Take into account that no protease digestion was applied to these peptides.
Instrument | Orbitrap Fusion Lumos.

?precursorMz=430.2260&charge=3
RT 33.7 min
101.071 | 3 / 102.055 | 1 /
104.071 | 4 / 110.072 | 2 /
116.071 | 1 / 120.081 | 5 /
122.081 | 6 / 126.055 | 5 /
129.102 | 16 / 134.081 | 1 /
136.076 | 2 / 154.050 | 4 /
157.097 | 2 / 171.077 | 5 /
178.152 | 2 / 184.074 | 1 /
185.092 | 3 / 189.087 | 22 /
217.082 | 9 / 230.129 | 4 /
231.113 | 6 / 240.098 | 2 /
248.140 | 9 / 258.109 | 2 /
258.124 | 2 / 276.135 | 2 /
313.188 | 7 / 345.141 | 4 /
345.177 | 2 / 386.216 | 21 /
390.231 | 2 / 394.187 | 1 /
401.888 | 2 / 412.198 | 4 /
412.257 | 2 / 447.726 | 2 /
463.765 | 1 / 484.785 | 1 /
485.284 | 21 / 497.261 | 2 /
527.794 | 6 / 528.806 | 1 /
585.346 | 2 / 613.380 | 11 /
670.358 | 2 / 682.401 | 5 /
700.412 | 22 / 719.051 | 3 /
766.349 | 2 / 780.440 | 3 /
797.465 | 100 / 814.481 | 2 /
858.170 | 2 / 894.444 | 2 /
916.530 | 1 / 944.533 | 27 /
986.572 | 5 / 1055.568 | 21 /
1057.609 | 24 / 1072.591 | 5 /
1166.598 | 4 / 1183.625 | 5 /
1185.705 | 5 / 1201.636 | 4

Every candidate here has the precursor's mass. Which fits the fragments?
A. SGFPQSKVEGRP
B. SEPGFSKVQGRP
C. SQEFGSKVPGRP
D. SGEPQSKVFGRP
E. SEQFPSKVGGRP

Best fit: E
Matched fragment ions of the b and y series: 2 for A, 4 for B, 5 for C, 2 for D and 11 for E.

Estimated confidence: 99%
Identified fragments:
101.071: Q immonium
102.055: E immonium
116.071: y(1)
120.081: F immonium
129.102: int VG-CO
157.097: int VG
185.092: int PS
189.087: a(2)
217.082: b(2)
240.098: int EQ-H2O
248.140: int QF-CO
258.109: int EQ
276.135: int QF
313.188: int PSK
345.141: b(3)
386.216: y(4)
390.231: y(8)-H2O 2+
394.187: b(7)-NH3 2+
412.257: int PSKV
463.765: y(9)-H2O 2+
485.284: y(5)
527.794: y(10)-H2O 2+
613.380: y(6)
682.401: y(7)-H2O
700.412: y(7)
780.440: y(8)-NH3
797.465: y(8)
944.533: y(9)
1055.568: y(10)-NH3
1072.591: y(10)
1183.625: y(11)-H2O
1201.636: y(11)